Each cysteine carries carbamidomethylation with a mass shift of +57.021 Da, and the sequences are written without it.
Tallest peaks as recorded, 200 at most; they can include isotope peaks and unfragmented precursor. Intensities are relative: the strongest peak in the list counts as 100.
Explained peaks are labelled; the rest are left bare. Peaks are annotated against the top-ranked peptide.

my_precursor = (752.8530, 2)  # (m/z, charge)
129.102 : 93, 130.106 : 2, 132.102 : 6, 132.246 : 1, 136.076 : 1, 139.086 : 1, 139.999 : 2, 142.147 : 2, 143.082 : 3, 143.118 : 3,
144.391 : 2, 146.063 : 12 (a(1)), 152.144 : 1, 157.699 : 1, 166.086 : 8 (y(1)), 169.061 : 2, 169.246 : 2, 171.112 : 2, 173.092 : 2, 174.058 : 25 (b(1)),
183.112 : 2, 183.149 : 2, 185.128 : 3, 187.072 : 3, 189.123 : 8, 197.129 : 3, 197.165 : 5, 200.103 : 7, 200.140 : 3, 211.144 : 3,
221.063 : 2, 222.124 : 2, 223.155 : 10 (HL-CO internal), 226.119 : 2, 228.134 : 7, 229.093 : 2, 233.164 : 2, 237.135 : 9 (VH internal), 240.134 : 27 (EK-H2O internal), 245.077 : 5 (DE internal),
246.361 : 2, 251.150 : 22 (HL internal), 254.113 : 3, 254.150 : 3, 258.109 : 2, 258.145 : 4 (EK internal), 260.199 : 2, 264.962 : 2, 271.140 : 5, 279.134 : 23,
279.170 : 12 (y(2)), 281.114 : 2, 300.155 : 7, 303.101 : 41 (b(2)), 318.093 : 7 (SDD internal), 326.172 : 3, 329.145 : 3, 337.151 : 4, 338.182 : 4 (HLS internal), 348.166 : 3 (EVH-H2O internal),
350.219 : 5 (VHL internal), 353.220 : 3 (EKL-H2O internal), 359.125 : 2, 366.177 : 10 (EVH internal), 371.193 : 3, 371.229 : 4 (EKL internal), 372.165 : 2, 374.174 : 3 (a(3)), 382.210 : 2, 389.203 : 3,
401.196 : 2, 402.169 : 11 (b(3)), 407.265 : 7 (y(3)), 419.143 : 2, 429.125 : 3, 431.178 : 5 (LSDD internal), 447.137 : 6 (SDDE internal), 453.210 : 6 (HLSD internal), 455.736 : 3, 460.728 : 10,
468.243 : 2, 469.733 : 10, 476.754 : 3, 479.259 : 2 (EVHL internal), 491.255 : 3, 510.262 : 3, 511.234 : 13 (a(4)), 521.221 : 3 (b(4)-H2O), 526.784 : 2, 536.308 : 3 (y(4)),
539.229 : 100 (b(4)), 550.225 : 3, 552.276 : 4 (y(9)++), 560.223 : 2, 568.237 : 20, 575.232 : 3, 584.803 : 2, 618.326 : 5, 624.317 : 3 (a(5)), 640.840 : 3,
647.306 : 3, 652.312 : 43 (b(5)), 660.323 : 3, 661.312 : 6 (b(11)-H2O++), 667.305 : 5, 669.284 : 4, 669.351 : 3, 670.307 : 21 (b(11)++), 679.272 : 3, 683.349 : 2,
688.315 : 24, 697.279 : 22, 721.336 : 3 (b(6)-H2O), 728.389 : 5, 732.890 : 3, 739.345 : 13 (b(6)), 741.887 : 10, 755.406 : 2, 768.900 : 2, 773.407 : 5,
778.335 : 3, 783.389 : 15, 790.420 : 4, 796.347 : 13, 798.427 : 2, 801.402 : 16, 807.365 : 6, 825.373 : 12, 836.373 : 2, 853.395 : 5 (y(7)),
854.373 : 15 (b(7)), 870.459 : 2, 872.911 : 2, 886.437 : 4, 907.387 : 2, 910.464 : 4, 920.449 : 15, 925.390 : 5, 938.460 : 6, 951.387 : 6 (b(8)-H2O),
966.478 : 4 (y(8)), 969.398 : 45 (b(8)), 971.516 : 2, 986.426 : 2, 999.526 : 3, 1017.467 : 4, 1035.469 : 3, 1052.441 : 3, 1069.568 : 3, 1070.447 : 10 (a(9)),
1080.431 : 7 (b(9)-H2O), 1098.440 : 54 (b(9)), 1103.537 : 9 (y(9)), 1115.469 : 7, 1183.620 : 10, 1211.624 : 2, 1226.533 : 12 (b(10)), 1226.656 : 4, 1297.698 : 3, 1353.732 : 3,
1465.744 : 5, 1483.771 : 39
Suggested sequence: [+42.0106]-MEVHLSDDEKLF
Match probability: 0.99
Elemental formula: C66H101N15O23S
Calculated mass: 1503.6915 Da
Precursor error: -0.1 ppm
Backbone bonds with an ion: 11 of 11
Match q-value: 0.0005
Order not fixed by the main ion series: none

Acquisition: The biological material was derived from Caenorhabditis elegans. Enzyme: chymotrypsin.